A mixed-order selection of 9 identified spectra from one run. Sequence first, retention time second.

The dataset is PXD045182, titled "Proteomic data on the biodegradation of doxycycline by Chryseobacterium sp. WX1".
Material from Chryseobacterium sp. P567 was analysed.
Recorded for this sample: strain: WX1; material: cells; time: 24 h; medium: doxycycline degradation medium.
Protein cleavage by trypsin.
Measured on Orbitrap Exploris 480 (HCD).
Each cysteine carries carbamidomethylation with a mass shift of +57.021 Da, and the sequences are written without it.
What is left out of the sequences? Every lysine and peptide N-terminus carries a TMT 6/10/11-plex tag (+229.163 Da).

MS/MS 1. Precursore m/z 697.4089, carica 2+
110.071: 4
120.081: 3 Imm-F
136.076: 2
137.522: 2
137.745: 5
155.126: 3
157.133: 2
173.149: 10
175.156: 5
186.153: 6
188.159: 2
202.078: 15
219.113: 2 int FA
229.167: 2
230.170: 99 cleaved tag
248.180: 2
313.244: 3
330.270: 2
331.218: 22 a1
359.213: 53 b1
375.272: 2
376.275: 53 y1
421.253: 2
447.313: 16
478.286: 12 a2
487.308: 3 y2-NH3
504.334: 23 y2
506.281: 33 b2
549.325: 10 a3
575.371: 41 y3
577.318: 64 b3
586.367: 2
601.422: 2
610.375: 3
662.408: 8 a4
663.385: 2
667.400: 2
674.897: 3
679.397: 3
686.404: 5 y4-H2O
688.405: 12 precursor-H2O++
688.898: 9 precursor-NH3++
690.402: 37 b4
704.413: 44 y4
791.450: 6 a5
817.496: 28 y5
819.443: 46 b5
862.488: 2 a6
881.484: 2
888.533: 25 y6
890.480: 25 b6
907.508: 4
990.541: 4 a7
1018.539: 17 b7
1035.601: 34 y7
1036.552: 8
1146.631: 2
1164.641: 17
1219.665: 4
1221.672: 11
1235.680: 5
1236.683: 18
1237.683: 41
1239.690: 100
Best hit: EFAIEAQK
Probability: 99%
Retention time: 29.1 min

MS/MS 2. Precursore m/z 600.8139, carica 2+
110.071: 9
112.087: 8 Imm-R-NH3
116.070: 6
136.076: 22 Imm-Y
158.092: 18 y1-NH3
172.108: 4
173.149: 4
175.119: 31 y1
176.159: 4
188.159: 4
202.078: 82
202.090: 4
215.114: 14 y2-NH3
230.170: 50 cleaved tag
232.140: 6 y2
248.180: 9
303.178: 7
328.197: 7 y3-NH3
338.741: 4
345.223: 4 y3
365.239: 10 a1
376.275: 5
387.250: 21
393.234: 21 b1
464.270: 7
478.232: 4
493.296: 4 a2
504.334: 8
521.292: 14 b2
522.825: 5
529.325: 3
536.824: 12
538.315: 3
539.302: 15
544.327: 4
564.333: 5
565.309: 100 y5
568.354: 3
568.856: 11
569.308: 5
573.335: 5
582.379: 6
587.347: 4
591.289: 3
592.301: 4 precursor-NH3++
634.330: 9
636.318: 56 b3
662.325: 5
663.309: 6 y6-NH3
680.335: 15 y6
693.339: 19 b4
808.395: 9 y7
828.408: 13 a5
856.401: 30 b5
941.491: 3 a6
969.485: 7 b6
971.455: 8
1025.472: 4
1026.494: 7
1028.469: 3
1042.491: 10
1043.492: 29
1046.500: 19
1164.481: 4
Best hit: YQN[+0.9840]GYLGR
Probability: 99%
Retention time: 20.5 min

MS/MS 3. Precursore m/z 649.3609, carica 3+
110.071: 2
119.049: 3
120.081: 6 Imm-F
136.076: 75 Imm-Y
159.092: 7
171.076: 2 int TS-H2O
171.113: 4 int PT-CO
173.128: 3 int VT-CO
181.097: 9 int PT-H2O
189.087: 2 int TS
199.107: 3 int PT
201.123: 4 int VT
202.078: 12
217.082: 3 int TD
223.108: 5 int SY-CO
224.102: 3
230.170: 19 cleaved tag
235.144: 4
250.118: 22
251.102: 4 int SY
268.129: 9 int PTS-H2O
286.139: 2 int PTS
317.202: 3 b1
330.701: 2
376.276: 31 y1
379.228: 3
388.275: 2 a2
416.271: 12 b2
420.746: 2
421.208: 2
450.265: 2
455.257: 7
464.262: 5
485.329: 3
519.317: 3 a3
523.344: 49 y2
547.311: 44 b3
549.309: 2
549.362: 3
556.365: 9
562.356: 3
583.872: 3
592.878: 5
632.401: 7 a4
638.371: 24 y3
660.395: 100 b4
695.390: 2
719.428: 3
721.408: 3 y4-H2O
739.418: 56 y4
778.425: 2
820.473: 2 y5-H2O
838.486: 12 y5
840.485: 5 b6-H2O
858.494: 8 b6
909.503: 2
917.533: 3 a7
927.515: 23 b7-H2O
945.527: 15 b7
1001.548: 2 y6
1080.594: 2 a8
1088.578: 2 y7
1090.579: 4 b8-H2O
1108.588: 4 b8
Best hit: SVMLPTSYVTDFK
Probability: 99%
Retention time: 40.9 min

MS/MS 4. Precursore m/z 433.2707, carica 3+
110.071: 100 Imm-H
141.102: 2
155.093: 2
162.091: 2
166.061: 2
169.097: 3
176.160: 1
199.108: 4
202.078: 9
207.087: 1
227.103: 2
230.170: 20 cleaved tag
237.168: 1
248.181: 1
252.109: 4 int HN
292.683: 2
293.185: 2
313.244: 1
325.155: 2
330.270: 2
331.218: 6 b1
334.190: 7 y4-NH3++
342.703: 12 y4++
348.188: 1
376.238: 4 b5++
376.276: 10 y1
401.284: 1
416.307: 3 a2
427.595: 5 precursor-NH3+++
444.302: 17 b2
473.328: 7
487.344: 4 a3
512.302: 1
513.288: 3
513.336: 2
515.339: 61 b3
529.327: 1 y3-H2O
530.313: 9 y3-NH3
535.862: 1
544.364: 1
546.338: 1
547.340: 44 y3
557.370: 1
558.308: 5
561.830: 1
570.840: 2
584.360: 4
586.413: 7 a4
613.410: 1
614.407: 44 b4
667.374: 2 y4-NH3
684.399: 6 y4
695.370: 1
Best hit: TIAVHNGK
Probability: 99%
Retention time: 15.5 min

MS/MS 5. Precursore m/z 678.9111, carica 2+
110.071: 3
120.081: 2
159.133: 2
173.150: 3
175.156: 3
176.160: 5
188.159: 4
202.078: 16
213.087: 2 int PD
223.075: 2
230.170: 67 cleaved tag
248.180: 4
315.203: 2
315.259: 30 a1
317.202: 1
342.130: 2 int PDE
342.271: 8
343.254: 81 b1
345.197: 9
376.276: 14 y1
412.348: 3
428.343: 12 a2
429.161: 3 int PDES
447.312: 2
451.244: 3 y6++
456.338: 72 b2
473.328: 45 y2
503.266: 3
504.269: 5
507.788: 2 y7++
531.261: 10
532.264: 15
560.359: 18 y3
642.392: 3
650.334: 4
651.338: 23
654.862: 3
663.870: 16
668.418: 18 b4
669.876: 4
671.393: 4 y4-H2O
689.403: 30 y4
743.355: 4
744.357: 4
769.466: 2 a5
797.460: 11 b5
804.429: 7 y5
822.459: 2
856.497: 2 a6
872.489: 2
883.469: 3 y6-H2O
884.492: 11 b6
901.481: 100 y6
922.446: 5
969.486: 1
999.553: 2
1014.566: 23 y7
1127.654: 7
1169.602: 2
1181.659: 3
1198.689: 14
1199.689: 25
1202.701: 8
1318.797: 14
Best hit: IIPDESPK
Probability: 99%
Retention time: 28.3 min

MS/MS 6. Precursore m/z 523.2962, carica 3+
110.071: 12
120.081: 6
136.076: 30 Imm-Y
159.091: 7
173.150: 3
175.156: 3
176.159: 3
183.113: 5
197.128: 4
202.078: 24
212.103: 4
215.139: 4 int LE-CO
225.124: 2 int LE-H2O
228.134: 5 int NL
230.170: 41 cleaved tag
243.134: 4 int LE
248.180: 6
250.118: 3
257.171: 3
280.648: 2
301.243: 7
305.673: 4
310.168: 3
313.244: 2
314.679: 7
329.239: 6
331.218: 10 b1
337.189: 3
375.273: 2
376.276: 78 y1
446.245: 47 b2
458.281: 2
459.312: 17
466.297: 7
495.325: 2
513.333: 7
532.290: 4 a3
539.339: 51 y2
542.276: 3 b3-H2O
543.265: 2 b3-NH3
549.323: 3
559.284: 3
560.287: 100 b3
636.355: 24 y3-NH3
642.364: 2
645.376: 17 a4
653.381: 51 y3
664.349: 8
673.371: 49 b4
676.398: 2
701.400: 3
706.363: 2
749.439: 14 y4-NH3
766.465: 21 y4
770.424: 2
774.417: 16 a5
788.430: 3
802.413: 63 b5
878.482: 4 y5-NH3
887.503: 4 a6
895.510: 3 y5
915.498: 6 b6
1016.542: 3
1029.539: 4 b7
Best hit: TN[+0.9840]NLELNYK
Probability: 98%
Retention time: 29.2 min

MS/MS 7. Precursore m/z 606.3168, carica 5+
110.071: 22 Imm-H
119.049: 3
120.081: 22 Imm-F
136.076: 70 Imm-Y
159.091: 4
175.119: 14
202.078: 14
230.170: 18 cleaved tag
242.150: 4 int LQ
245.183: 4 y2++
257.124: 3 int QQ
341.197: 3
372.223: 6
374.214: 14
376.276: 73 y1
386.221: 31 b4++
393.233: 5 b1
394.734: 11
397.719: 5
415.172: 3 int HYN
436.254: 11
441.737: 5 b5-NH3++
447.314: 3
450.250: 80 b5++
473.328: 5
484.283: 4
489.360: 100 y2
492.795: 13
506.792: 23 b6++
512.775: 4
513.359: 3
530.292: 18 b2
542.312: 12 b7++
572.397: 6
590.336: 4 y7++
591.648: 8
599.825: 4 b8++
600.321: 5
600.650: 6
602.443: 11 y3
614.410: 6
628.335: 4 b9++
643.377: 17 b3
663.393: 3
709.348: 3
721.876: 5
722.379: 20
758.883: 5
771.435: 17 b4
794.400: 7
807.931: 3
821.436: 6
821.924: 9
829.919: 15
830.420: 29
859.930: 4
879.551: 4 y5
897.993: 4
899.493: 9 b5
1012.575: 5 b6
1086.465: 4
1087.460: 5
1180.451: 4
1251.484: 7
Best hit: YHLQQIAN[+0.9840]GNSFNMHYNYLLK
Probability: 95%
Retention time: 35.6 min

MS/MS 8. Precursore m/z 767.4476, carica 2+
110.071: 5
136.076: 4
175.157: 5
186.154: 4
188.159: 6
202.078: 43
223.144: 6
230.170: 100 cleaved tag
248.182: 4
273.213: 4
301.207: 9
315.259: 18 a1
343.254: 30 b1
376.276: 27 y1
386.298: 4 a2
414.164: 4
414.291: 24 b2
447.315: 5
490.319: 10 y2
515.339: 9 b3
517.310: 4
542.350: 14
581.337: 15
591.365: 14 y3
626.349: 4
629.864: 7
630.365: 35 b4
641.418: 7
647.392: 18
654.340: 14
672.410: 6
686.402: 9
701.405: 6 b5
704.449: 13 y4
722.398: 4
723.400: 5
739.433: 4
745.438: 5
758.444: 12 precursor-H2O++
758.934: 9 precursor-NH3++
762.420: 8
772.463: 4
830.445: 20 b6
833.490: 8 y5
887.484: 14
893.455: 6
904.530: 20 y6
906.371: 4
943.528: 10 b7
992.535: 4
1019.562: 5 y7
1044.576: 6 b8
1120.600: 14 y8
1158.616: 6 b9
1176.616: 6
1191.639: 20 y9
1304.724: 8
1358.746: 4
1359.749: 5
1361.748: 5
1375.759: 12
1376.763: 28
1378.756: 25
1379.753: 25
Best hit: LATDAELTNK
Probability: 99%
Retention time: 27.6 min

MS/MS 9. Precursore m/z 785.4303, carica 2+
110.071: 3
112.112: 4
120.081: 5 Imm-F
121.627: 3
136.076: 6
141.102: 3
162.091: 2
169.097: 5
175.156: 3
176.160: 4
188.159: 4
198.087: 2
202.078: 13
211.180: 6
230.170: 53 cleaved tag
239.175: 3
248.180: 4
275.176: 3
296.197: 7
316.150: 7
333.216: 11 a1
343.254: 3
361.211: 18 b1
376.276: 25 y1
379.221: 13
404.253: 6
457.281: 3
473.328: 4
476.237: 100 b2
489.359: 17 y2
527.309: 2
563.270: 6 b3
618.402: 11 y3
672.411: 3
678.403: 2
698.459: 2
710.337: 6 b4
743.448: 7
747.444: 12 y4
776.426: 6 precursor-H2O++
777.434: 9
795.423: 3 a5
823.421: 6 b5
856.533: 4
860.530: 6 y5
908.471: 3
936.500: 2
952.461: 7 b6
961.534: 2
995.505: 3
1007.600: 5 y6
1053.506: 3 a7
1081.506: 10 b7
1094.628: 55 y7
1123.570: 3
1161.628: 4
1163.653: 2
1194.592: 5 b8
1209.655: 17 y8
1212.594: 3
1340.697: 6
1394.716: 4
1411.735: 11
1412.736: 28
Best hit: MN[+0.9840]SFIEELK
Probability: 99%
Retention time: 38.5 min